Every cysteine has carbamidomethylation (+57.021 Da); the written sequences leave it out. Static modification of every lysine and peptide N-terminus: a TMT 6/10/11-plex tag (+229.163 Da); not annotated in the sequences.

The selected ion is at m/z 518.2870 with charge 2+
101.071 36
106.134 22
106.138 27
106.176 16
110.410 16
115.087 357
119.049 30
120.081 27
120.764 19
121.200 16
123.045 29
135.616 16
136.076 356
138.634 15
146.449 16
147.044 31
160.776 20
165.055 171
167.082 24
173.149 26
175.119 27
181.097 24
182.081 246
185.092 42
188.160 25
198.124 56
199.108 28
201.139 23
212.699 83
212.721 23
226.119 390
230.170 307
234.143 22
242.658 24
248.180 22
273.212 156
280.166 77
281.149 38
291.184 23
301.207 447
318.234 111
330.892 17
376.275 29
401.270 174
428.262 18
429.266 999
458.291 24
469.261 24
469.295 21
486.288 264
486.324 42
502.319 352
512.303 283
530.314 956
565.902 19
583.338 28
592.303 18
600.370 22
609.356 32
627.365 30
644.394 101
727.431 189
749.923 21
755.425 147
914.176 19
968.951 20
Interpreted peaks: 182.081 (y1 +Y), 281.149 (y2 +V), 301.207 (b1 +A), 429.266 (b2 +Q), 530.314 (b3 +T), 627.365 (b4 +P), 755.425 (b5 +Q), 512.303 (b3-H2O), 609.356 (b4-H2O), 273.212 (a1), 401.270 (a2), 502.319 (a3), 727.431 (a5), 181.097 (int(TP-H2O)), 198.124 (int(PQ-CO)), 199.108 (int(TP)), 226.119 (int(PQ)), 101.071 (imm(Q)), 136.076 (imm(Y)), 230.170 (whole tag)
Peptide call: AQTPQVY [98%]
Modifications: only the fixed ones; Calculated mass: 1034.5600 Da; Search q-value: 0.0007; Cleavage: one end was not made by the enzyme

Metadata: The sample analysed here came from Homo sapiens. Sample details: strain: HEK293; material: cell lysate; treatment: anti-myc co-immunoprecipitation (PMP22 bait); extract: anti-myc immunoprecipitate; method: TMT 6-plex, MudPIT LC-MS/MS. Protein digestion was performed with trypsin. Fragmented by HCD.